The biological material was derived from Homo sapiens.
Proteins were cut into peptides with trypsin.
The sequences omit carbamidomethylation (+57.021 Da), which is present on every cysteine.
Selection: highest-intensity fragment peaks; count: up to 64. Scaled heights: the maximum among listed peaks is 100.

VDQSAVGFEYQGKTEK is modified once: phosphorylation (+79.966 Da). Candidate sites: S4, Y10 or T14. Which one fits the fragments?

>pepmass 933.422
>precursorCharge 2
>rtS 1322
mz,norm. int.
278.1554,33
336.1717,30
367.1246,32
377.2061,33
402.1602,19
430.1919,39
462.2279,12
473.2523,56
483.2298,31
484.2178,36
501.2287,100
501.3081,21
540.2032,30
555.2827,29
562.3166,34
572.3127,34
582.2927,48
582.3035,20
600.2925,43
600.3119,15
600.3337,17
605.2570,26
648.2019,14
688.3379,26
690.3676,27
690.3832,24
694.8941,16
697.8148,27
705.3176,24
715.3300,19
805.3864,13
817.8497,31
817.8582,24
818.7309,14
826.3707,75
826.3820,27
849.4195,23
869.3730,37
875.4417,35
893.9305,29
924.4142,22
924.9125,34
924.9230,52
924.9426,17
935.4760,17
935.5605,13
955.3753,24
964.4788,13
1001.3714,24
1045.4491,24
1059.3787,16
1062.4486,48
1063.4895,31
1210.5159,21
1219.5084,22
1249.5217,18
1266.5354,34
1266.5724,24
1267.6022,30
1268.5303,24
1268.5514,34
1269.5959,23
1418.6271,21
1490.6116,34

Looking at y3+ at 377.2061, y5+ at 562.3166 and y6+ at 690.3832, the match is with Y10, not with T14. Looking at b5+ at 501.2287, b6+ at 600.2925 and y8+ at 1062.4486, the match is with Y10, not with S4. The site turns out to be Y10: VDQSAVGFEY[+79.9663]QGKTEK.

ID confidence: 0.98
Fragment matches: 377.2061 = y3+, 402.1602 = int(DQSA), 430.1919 = b4+, 501.2287 = b5+, 562.3166 = y5+, 582.2927 = b6-H2O+, 600.2925 = b6+, 605.2570 = y9++, 648.2019 = int(FEY[+79.9663]Q), 690.3832 = y6+, 817.8582 = y14-NH3++, 826.3707 = y14++, 924.4142 = p-H2O++, 924.9125 = p-NH3++, 1062.4486 = y8+, 1249.5217 = y10-NH3+, 1266.5354 = y10+, 1418.6271 = y12-H2O+